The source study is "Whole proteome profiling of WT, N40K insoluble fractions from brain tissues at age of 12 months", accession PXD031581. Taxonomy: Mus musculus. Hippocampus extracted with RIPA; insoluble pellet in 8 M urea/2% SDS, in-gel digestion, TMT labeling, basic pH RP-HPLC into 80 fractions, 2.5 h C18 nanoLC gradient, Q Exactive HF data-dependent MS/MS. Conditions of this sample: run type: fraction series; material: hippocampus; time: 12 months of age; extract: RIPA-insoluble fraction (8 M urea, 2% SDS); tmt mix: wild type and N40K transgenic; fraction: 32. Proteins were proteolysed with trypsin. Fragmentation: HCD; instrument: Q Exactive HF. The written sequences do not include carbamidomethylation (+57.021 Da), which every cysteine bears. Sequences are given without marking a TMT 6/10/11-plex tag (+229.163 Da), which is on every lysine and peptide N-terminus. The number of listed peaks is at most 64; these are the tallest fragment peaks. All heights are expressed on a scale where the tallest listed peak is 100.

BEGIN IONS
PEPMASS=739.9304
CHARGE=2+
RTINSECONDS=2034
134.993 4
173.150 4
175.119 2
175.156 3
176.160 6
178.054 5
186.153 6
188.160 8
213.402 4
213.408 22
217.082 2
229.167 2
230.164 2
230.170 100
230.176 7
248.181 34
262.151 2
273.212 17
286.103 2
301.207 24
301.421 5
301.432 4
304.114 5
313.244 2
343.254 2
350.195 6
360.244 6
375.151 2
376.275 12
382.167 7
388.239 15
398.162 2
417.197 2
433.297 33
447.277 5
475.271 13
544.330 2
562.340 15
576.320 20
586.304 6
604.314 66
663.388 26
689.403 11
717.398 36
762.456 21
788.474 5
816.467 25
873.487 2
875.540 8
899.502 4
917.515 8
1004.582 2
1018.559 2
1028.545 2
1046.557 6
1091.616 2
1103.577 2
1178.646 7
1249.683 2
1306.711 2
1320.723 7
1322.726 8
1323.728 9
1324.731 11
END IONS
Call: ASSEIVTEGK (99%)
Modified residues: only the fixed ones; Elemental formula: C58[13C]8H113N13[15N]2O22; Precursor error: +4.6 ppm; Intensity explained: 74%; Bond coverage: 9 of 9; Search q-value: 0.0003; Source protein: Sentrin-specific protease 7 (Senp7, Q8BUH8); Protein positions: 11-20; Organism: Mus musculus; Stretches of unproven order: none
Peak labels:
int. SE	217.082
intact tag	230.170
a1	273.212
int. SSE-H2O	286.103
b1	301.207
int. SSE	304.114
a2	360.244
y1	376.275
b2	388.239
int. SSEI	417.197
y2	433.297
a3	447.277
b3	475.271
y3-H2O	544.330
y3	562.340
a4	576.320
b4-H2O	586.304
b4	604.314
y4	663.388
a5	689.403
b5	717.398
y5	762.456
a6	788.474
b6	816.467
y6	875.540
b7-H2O	899.502
b7	917.515
y7	1004.582
a8	1018.559
b8-H2O	1028.545
b8	1046.557
y8	1091.616
b9	1103.577
y9	1178.646